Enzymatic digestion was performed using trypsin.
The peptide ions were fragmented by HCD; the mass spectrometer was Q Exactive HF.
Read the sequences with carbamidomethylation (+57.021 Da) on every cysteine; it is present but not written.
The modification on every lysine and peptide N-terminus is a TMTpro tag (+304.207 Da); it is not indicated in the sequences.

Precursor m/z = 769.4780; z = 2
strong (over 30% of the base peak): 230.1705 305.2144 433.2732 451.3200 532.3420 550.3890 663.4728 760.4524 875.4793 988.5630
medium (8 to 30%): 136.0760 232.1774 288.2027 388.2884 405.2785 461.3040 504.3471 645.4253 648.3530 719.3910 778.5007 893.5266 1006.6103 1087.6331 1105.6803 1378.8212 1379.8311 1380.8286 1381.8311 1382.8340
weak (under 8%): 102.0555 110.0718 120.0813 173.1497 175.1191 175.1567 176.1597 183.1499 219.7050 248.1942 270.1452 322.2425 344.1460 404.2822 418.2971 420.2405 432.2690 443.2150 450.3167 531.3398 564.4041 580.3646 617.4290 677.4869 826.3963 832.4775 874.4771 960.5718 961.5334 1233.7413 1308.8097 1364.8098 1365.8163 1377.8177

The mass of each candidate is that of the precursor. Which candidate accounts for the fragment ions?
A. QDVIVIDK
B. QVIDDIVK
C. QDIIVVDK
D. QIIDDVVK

B; QVIDDIVK. Matched b and y ions by option: 6 for A, 14 for B, 4 for C and 6 for D.

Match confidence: 99%
Explained peaks:
m/z 451.3200: y1+
m/z 550.3890: y2+
m/z 663.4728: y3+
m/z 778.5007: y4+
m/z 893.5266: y5+
m/z 1006.6103: y6+
m/z 1105.6803: y7+
m/z 433.2732: b1+
m/z 532.3420: b2+
m/z 645.4253: b3+
m/z 760.4524: b4+
m/z 875.4793: b5+
m/z 988.5630: b6+
m/z 1087.6331: b7+
m/z 405.2785: a1+
m/z 504.3471: a2+
m/z 617.4290: a3+
m/z 960.5718: a6+
m/z 344.1460: internal IDD
m/z 443.2150: internal VIDD
m/z 305.2144: cleaved tag